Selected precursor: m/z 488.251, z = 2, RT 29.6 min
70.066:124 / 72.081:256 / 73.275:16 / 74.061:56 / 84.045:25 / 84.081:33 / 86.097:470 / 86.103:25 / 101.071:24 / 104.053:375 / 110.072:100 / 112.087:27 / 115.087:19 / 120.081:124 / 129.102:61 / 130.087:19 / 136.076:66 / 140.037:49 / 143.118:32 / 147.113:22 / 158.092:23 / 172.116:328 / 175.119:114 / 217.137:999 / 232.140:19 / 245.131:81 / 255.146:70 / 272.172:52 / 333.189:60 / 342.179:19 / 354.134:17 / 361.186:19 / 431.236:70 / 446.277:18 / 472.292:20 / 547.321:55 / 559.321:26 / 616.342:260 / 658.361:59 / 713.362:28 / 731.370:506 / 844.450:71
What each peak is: 217.137 a2, 731.370 y7, 86.097 Imm-L/I, 104.053 Imm-M, 616.342 y6, 70.066 Imm-P, 175.119 y1, 245.131 b2, 844.450 y8, 255.146 y2-NH3, 272.172 y2, 713.362 y7-H2O, 112.087 Imm-R-NH3, 559.321 y5, 158.092 y1-NH3, 472.292 y4, 342.179 y3-NH3
Proposed peptide: MIDGSLSPR (99%)
Elemental formula: C40H70N12O14S | Explained intensity: 67%

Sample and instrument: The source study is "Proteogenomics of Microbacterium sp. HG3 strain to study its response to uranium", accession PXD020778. Organism(s): Microbacterium sp. Recorded for this sample: strain: HG3. The protease here was trypsin. MS instrument: Q Exactive HF.